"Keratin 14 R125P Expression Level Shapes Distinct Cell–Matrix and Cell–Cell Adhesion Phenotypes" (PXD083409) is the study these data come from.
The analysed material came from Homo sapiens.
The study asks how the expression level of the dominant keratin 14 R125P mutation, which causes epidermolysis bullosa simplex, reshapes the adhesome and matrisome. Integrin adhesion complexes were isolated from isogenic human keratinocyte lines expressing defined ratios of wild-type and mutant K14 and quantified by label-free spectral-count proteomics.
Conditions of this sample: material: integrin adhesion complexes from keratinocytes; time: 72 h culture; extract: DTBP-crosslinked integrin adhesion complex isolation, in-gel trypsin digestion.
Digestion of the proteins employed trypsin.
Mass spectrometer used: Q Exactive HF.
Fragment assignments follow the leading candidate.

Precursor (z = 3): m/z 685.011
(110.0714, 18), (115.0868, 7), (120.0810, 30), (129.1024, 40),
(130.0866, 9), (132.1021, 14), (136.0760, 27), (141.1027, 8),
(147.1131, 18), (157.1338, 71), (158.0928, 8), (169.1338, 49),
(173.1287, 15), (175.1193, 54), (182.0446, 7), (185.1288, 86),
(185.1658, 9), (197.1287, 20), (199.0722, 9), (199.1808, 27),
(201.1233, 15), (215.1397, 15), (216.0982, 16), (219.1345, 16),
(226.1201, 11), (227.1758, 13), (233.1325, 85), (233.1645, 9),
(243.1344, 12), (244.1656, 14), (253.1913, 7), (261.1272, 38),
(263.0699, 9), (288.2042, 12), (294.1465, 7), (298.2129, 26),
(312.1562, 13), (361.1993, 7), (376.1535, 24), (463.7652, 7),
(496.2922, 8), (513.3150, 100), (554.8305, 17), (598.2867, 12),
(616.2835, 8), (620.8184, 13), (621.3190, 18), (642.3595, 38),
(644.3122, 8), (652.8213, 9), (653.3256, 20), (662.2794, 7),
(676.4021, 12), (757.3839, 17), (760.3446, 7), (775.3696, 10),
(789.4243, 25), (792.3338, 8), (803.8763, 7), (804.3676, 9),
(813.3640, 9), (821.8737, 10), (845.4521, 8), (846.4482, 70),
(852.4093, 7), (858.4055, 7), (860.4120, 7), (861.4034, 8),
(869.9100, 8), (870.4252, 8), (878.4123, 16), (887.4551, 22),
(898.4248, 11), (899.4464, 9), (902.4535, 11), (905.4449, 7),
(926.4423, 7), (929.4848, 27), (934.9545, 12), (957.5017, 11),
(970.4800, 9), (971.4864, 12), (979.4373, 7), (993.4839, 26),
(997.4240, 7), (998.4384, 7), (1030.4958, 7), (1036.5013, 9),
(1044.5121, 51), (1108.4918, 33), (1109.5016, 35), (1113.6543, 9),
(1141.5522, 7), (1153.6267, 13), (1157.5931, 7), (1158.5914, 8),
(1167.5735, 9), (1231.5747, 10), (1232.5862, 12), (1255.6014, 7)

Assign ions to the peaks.
y1+ +L (132.1021), y2+ +S (219.1345), y8+ (898.4248), y10+ +SR (1141.5522), y11+ +N (1255.6014), y14++ +EEE (821.8737), y15++ +L (878.4123), y16++ +L (934.9545), y17++ +A (970.4800), b2+ +IA (185.1288), b3+ +L (298.2129), y2-H2O+ (201.1233), y14-NH3++ (813.3640), y16-NH3++ (926.4423), a2+ (157.1338), H immonium (110.0714)

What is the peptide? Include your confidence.
IALLEEENSRPHTNETSL, probability 99%

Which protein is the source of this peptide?
Colorectal mutant cancer protein (MCC, P23508), residues 812 to 829.